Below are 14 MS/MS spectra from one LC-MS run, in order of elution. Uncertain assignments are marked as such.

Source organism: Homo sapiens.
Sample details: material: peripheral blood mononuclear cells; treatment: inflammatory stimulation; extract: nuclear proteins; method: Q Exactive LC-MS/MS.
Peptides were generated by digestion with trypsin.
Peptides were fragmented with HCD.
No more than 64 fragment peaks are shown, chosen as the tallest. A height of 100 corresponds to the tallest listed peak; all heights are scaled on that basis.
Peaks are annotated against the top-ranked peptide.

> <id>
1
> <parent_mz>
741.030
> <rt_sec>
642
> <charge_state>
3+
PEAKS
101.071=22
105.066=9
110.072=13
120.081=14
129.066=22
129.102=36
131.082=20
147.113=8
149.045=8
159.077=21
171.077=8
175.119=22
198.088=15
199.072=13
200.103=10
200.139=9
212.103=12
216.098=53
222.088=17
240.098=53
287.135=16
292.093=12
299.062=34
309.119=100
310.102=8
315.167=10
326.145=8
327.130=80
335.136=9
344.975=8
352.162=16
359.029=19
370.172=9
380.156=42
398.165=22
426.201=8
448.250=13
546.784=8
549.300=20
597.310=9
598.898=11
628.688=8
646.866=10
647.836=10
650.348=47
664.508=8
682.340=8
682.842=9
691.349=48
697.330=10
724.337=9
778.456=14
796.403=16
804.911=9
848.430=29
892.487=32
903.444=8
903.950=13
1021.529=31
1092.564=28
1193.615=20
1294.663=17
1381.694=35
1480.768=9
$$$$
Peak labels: 175.12 y1 +R; 448.25 y4 +TTA; 549.30 y5 +T; 650.35 y6 +T; 892.49 y8 +NK; 1021.53 y9 +E; 1092.56 y10 +A; 546.78 y10++; 1193.62 y11 +T; 597.31 y11++; 1294.66 y12 +T; 647.84 y12++; 1381.69 y13 +S; 691.35 y13++; 1480.77 y14 +V; 804.91 y15++ +Q; 848.43 y16++ +S; 240.10 b2 +[-17.0265]-QQ; 327.13 b3 +S; 398.17 b4 +A; 682.34 y13-H2O++; 682.84 y13-NH3++; 796.40 y15-NH3++; 903.44 y17-H2O++; 903.95 y17-NH3++; 222.09 b2-H2O; 309.12 b3-H2O; 310.10 b3-NH3; 380.16 b4-H2O; 212.10 a2; 370.17 a4; 131.08 int SA-CO; 159.08 int SA; 198.09 int QS-H2O; 200.10 int AQ; 216.10 int QS; 287.14 int QSA; 315.17 int SQV; 101.07 imm. Q
Peptide candidates:
* [-17.0265]-QQSAQSQVSTTAENKTTTTAR [99%]

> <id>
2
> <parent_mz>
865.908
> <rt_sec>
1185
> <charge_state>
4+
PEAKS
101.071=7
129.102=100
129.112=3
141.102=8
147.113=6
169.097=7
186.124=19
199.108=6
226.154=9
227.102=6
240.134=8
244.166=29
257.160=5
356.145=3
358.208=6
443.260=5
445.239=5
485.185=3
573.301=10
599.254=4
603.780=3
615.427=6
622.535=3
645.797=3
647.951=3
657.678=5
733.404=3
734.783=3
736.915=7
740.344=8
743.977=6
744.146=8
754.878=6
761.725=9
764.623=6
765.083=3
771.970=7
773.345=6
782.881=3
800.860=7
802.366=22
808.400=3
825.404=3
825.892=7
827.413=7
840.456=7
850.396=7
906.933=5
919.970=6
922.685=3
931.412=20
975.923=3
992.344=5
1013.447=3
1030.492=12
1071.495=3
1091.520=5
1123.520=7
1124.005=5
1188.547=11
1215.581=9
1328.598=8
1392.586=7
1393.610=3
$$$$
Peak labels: 147.11 y1 +K; 244.17 y2 +P; 358.21 y3 +N; 445.24 y4 +S; 573.30 y5 +Q; 802.37 y8 +GGD; 931.41 y9 +E; 1030.49 y10 +V; 1188.55 y12 +GT; 1392.59 y14 +GM[+15.9949]; 1123.52 y21++; 186.12 b2 +GK; 443.26 b5 +GSL; 1215.58 b13; 850.40 b17++; 906.93 b18++ +L; 129.10 y1-H2O; 226.15 y2-H2O; 1013.45 y10-NH3; 1328.60 y14-CH4SO; 1091.52 y21-CH4SO++; 169.10 b2-NH3; 257.16 int GAK; 356.15 int EPE; 485.19 int EPEE; 101.07 imm. Q
Peptide candidates:
* GKGSLGSQGAKDEPEEELQKGM[+15.9949]GTVEGGDQSNPK [90%]

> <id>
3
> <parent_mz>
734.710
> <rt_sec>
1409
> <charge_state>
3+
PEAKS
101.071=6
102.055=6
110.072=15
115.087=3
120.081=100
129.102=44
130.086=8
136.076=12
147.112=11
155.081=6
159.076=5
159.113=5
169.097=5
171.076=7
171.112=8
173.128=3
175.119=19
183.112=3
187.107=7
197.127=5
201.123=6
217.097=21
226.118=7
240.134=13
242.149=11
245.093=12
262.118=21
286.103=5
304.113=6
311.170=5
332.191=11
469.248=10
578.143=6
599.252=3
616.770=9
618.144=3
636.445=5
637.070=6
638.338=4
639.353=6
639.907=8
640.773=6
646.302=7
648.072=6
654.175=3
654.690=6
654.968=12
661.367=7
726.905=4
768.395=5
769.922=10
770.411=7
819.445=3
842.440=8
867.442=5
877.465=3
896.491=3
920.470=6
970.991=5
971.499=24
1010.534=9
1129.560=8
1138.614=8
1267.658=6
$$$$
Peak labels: 147.11 y1 +K; 332.19 y3 +NA; 469.25 y4 +H; 639.35 y6 +GL; 768.40 y7 +E; 896.49 y8 +K; 1010.53 y9 +N; 1138.61 y10 +K; 1267.66 y11 +E; 769.92 y14++ +SAI; 819.45 y15++ +V; 920.47 y17++ +SD; 970.99 y18++ +T; 262.12 b2 +FN; 867.44 b16++; 129.10 y1-H2O; 130.09 y1-NH3; 201.12 y2-NH3; 245.09 b2-NH3; 159.08 int SA; 159.11 int VS-CO; 169.10 int VS-H2O; 171.11 int GL; 187.11 int VS; 286.10 int TSD-H2O; 304.11 int TSD; 102.06 imm. E; 110.07 imm. H; 120.08 imm. F
Peptide candidates:
* FNTSDVSAIEKNKEGLHNAK [99%]

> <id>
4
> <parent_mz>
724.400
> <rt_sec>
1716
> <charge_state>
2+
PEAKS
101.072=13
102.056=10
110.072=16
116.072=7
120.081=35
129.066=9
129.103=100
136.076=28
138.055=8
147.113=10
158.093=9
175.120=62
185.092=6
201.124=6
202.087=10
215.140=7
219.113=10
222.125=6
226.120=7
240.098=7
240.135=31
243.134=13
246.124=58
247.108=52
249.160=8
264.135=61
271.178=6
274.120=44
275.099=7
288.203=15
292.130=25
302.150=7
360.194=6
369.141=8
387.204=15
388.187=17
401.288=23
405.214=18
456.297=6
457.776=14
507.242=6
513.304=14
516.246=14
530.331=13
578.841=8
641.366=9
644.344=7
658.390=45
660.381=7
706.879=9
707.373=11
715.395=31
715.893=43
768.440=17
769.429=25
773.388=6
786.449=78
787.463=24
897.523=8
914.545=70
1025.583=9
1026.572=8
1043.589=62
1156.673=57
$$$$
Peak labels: 175.12 y1 +R; 288.20 y2 +L; 401.29 y3 +L; 530.33 y4 +E; 658.39 y5 +Q; 786.45 y6 +Q; 914.55 y7 +K; 457.78 y7++; 1043.59 y8 +E; 1156.67 y9 +L; 578.84 y9++; 292.13 b2 +QY; 405.21 b3 +L; 158.09 y1-NH3; 271.18 y2-NH3; 513.30 y4-NH3; 641.37 y5-NH3; 768.44 y6-H2O; 769.43 y6-NH3; 897.52 y7-NH3; 1025.58 y8-H2O; 274.12 b2-H2O; 387.20 b3-H2O; 388.19 b3-NH3; 516.25 b4-H2O; 644.34 b5-H2O; 773.39 b6-NH3; 101.07 a1; 264.14 a2; 715.40 parent-H2O++; 715.89 parent-NH3++; 215.14 int LE-CO; 243.13 int LE; 102.06 imm. E; 136.08 imm. Y
Peptide candidates:
* QYLEKQQELLR [99%]

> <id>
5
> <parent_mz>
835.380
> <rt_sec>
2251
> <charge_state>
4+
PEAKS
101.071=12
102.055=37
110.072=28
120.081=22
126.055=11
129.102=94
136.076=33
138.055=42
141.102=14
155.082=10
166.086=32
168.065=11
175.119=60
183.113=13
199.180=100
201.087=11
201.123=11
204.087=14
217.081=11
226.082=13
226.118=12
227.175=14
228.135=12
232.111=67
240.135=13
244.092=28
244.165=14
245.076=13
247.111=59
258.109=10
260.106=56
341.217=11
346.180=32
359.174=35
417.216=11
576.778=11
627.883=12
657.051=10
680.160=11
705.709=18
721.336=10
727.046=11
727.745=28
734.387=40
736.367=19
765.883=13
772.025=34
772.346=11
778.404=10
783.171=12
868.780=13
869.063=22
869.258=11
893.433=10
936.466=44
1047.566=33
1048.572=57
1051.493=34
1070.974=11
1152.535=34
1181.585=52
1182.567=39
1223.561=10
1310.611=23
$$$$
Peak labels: 175.12 y1 +R; 734.39 y6; 936.47 y8 +TT; 1051.49 y9 +D; 1152.54 y10 +T; 576.78 y10++; 1310.61 y12 +SA; 227.18 b2 +LL; 359.17 y6-NH3++; 199.18 a2; 226.08 int EGG-H2O; 244.09 int EGG; 258.11 int GEA; 101.07 imm. Q; 102.06 imm. E
Peptide candidates:
* LLDEN[+0.9840]ENLQEKEGGEAEESATDTTSETNKR [25%]
* LLDENEN[+0.9840]LQEKEGGEAEESATDTTSETNKR [25%]
* LLDENENLQ[+0.9840]EKEGGEAEESATDTTSETNKR [10%]
* anything else [40%]
Same sequence; the site is what is uncertain.

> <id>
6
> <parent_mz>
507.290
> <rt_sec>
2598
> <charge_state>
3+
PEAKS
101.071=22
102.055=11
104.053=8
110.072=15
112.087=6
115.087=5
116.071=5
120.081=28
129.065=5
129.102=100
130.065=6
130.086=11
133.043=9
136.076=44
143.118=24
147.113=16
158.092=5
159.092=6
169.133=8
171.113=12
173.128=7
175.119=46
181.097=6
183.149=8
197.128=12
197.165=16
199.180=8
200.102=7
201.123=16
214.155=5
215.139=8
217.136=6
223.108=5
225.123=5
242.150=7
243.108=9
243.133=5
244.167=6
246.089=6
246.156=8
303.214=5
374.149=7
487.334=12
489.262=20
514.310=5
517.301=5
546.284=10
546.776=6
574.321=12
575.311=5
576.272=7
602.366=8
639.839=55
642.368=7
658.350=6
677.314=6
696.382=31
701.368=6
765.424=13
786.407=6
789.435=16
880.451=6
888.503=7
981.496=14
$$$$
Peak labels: 175.12 y1 +R; 517.30 y8++; 574.32 y9++ +N; 639.84 y10++ +M; 696.38 y11++ +I; 158.09 y1-NH3; 514.31 y4-NH3; 642.37 y5-NH3; 789.44 y6-NH3; 888.50 y7-NH3; 374.15 int MNQ; 101.07 imm. Q; 104.05 imm. M; 112.09 imm. R-NH3; 120.08 imm. F
Peptide candidates:
* KIMNQVFQSLRR [90%]

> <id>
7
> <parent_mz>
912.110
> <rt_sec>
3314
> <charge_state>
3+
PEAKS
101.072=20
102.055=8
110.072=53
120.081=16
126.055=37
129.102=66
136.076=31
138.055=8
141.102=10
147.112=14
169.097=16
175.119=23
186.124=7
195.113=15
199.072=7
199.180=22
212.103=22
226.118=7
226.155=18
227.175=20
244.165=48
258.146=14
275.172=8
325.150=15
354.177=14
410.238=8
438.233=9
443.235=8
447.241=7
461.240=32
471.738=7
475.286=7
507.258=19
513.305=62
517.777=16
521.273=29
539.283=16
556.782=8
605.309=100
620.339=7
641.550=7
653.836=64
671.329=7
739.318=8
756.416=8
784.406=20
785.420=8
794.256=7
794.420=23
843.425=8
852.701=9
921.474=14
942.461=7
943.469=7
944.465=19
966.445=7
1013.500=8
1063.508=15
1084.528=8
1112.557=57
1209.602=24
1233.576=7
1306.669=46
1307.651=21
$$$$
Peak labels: 147.11 y1 +K; 244.17 y2 +P; 843.43 y8; 944.47 y9 +T; 1112.56 y11 +PA; 556.78 y11++; 1209.60 y12 +P; 605.31 y12++; 1306.67 y13 +P; 653.84 y13++; 227.18 b2 +LL; 461.24 b4 +SM[+15.9949]; 942.46 b10; 1013.50 b11 +A; 1084.53 b12 +A; 129.10 y1-H2O; 226.16 y2-H2O; 443.24 b4-H2O; 199.18 a2; 226.12 int PGA; 354.18 int PGAQ; 101.07 imm. Q; 102.06 imm. E; 943.47 b10 isotope
Peptide candidates:
* LLSM[+15.9949]PGAQGAAAAGSEPPPATTSPEGQPK [90%]

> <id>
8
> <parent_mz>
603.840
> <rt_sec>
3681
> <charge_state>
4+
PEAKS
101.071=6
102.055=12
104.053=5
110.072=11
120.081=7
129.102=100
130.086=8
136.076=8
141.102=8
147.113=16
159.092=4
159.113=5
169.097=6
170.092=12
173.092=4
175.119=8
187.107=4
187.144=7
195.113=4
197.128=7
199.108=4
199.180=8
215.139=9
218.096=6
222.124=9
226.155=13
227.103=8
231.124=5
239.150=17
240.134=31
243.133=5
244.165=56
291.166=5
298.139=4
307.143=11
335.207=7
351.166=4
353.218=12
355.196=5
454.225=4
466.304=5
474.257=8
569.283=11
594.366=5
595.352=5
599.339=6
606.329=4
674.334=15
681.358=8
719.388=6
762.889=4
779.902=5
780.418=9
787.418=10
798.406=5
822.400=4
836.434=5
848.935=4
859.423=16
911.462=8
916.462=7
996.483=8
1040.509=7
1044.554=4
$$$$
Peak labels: 147.11 y1 +K; 244.17 y2 +P; 187.11 y3++ +E; 474.26 y4 +T; 674.33 y6 +AE; 787.42 y7 +L; 916.46 y8 +E; 1044.55 y9 +K; 779.90 y13++; 129.10 y1-H2O; 130.09 y1-NH3; 226.16 y2-H2O; 355.20 y3-H2O; 239.15 b2-H2O; 240.13 b2-NH3; 120.08 b2-H2O++; 353.22 b3-NH3; 466.30 b4-NH3; 594.37 b5-H2O; 101.07 a1; 599.34 parent-NH3++++; 102.06 imm. E
Peptide candidates:
* QKLLEKIEEKQKELAETEPK with an M+1 precursor [90%]

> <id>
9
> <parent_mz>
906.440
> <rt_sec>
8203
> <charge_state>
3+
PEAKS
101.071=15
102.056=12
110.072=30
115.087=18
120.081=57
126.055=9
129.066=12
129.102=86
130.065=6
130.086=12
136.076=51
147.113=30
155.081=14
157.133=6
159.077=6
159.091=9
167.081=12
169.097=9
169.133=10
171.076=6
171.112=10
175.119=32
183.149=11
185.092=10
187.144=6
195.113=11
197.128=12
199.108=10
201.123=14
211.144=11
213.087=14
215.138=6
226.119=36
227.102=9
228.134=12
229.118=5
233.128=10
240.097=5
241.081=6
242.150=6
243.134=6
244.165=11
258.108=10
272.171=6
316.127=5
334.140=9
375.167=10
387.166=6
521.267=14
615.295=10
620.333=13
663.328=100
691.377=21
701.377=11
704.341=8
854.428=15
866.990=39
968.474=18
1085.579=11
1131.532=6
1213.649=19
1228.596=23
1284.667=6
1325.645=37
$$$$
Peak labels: 175.12 y1 +R; 521.27 y5; 620.33 y6 +V; 691.38 y7 +A; 854.43 y8 +Y; 968.47 y9 +N; 1131.53 y10 +Y; 1228.60 y11 +P; 1325.65 y12 +P; 663.33 y12++; 334.14 b3 +EFG; 316.13 b3-H2O; 387.17 b4-H2O; 102.06 a1; 228.13 int GAV; 375.17 int PYN; 101.07 imm. Q; 120.08 imm. F; 136.08 imm. Y
Peptide candidates:
* EFGAVSKVDFSPQPPYNYAVTASSR [90%]

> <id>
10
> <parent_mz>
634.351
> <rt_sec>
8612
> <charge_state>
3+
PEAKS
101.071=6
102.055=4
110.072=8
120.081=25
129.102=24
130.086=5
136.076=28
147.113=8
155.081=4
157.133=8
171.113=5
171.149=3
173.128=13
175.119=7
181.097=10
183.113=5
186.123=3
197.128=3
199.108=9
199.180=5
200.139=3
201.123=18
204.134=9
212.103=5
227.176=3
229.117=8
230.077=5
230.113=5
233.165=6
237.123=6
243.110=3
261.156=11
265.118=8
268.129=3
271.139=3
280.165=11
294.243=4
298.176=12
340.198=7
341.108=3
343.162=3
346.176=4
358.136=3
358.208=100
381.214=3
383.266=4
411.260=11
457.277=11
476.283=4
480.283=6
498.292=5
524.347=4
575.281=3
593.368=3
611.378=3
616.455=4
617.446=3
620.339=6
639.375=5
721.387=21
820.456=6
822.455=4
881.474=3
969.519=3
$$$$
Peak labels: 147.11 y1 +K; 204.13 y2 +G; 261.16 y3 +G; 358.21 y4 +P; 457.28 y5 +V; 620.34 y6 +Y; 721.39 y7 +T; 820.46 y8 +V; 201.12 b2 +LS; 298.18 b3 +P; 498.29 b5 +TV; 611.38 b6 +I; 129.10 y1-H2O; 130.09 y1-NH3; 186.12 y2-H2O; 340.20 y4-H2O; 183.11 b2-H2O; 280.17 b3-H2O; 381.21 b4-H2O; 480.28 b5-H2O; 593.37 b6-H2O; 173.13 a2; 155.08 int PG; 171.11 int PT-CO; 181.10 int PT-H2O; 197.13 int VP; 199.11 int PT; 199.18 int IL-CO; 212.10 int PGG; 227.18 int IL; 229.12 int LD; 230.08 int DN; 237.12 int TY-CO; 243.11 int NQ; 265.12 int TY; 343.16 int LDN; 358.14 int DNQ; 411.26 int PTVI; 524.35 int PTVIL; 639.38 int PTVILD; 101.07 imm. Q; 136.08 imm. Y
Peptide candidates:
* LSPTVILDNQVTYVPGGK [99%]

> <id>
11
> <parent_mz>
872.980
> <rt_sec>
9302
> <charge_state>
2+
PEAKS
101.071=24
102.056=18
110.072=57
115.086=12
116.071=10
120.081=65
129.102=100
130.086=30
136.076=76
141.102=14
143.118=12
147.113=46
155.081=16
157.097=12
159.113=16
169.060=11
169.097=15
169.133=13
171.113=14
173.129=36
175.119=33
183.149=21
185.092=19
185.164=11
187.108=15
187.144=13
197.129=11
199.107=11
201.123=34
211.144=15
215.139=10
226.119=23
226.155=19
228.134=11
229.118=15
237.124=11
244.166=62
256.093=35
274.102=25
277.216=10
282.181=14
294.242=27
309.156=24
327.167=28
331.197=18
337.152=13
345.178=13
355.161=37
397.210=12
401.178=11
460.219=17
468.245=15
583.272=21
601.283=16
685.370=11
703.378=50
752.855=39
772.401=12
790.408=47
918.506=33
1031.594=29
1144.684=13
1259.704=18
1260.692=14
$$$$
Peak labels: 147.11 y1 +K; 244.17 y2 +P; 331.20 y3 +S; 703.38 y7; 790.41 y8 +S; 918.51 y9 +K; 1031.59 y10 +L; 1144.68 y11 +I; 1259.70 y12 +D; 274.10 b3 +EGS; 601.28 b6 +VLD; 129.10 y1-H2O; 130.09 y1-NH3; 226.16 y2-H2O; 685.37 y7-H2O; 772.40 y8-H2O; 169.06 b2-H2O; 256.09 b3-H2O; 355.16 b4-H2O; 468.25 b5-H2O; 583.27 b6-H2O; 102.06 a1; 460.22 int PGFAS; 120.08 imm. F
Peptide candidates:
* EGSVLDILKSPGFASPK [99%]

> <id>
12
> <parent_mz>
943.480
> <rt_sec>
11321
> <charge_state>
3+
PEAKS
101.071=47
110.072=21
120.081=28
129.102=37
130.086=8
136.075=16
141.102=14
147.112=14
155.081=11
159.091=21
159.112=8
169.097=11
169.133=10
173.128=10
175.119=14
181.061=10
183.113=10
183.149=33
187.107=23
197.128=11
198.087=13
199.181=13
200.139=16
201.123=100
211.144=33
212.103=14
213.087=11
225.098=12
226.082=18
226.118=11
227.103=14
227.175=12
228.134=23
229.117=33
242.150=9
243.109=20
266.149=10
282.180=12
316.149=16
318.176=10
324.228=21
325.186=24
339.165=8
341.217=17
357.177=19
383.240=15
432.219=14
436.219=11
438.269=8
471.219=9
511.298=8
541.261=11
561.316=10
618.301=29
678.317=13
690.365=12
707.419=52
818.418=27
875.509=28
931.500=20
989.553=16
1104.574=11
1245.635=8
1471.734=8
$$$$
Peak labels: 147.11 y1 +K; 383.24 y3 +HV; 511.30 y4 +Q; 707.42 y6 +PV; 875.51 y8 +PA; 989.55 y9 +N; 1104.57 y10 +D; 229.12 b2 +DL; 357.18 b3 +Q; 471.22 b4 +N; 129.10 y1-H2O; 130.09 y1-NH3; 339.17 b3-H2O; 201.12 a2; 266.15 int PAP; 324.23 int PII; 325.19 int NPI; 341.22 int IVQ; 438.27 int NPII; 561.32 int PVQHV; 101.07 imm. Q; 110.07 imm. H; 159.09 imm. W
Peptide candidates:
* DLQNPIIVQLC[+57.0215]DQWDNPAPVQHVK with an M+1 precursor [90%]

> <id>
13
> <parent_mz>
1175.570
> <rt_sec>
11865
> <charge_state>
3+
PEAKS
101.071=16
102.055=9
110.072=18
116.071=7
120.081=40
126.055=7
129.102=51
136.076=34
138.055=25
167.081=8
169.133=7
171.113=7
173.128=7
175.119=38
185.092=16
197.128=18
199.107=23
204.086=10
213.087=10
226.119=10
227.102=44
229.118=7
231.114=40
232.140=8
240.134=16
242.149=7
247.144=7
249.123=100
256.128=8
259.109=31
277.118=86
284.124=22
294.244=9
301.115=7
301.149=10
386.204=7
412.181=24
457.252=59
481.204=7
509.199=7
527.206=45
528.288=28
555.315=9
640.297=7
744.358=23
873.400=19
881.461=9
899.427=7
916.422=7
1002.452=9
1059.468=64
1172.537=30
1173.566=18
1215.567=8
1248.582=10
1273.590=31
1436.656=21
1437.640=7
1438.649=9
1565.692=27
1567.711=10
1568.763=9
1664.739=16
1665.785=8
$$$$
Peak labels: 175.12 y1 +R; 457.25 y4 +PGQ; 528.29 y5 +A; 744.36 y7 +SE; 873.40 y8 +E; 1002.45 y9 +E; 1059.47 y10 +G; 1172.54 y11 +L; 1273.59 y12 +T; 1436.66 y13 +Y; 1565.69 y14 +E; 277.12 b2 +EF; 916.42 b8; 640.30 y6-NH3; 259.11 b2-H2O; 102.06 a1; 249.12 a2; 171.11 int IG; 199.11 int PE-CO; 226.12 int APG; 227.10 int PE; 229.12 int DI; 242.15 int IGA; 247.14 int FV; 284.12 int PEG; 301.12 int GQD; 386.20 int EQK; 412.18 int PEGQ; 527.21 int PEGQD; 101.07 imm. Q; 120.08 imm. F; 136.08 imm. Y
Peptide candidates:
* EFLPEGQDIGAFVAEQKVEYTLGEESEAPGQR with an M+1 precursor [90%]

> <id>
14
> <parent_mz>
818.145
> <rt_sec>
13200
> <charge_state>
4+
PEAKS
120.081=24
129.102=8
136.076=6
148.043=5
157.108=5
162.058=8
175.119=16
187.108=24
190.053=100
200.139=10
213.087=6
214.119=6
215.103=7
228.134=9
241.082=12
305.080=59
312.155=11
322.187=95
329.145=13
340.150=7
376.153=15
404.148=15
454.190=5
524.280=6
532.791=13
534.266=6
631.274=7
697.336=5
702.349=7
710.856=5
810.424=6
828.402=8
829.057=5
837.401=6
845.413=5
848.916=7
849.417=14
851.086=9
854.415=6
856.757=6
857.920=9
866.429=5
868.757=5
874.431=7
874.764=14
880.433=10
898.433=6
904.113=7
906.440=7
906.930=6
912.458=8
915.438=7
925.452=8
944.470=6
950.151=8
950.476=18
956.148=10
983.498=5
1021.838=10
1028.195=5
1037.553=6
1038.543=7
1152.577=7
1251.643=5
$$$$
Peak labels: 175.12 y1 +R; 322.19 y2 +F; 534.27 y4 +PD; 532.79 y8++; 710.86 y12++; 857.92 y14++ +FF; 915.44 y15++ +D; 856.76 y21+++; 880.43 y22+++ +A; 956.15 y24+++ +NI; 190.05 b1 +[+42.0106]-M[+15.9949]; 305.08 b2 +D; 404.15 b3 +V; 631.27 b5 +NI; 157.11 y1-H2O; 524.28 y8-NH3++; 702.35 y12-NH3++; 848.92 y14-H2O++; 849.42 y14-NH3++; 906.44 y15-H2O++; 906.93 y15-NH3++; 241.08 b2-CH4SO; 340.15 b3-CH4SO; 454.19 b4-CH4SO; 162.06 a1; 376.15 a3; 187.11 int DV-CO; 200.14 int NI-CO; 213.09 int PD; 214.12 int VN; 215.10 int DV; 228.13 int NI; 329.15 int DVN; 120.08 imm. F
Peptide candidates:
* [+42.0106]-M[+15.9949]DVNIAPLRAWDDFFPGSDRFARPDFR [99%]